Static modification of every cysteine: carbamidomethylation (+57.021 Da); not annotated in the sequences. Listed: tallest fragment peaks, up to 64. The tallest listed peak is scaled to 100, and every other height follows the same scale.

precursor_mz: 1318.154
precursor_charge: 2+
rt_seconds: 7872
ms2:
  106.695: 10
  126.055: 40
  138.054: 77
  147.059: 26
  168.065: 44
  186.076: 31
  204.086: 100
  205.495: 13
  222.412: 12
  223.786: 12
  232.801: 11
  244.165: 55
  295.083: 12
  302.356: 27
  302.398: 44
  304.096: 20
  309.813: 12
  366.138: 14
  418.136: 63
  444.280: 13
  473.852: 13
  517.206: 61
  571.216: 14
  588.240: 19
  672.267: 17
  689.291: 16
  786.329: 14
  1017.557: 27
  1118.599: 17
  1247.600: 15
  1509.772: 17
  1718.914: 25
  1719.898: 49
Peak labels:
244.165	y2 +PK
444.280	y4 +SL
1017.557	y9
1118.599	y10 +T
1718.914	y15
304.096	b2 +CE[Methyl]
418.136	b3 +N
517.206	b4 +V
588.240	b5 +A
689.291	b6 +T
571.216	b5-NH3
672.267	b6-NH3
1719.898	y15 13C
Suggested sequence: CE[Methyl]NVATLDPINFETPEAYISLPK
Match confidence: weak
Precursor neutral mass: 2634.293 Da

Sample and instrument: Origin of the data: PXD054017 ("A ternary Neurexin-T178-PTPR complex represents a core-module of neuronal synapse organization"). Species listed for the study: Mus musculus and Rattus norvegicus. Sample details: material: brain membrane fraction; treatment: none (input membranes); method: Q Exactive HF-X, HCD top25. For digestion, trypsin was used. Fragmentation | HCD.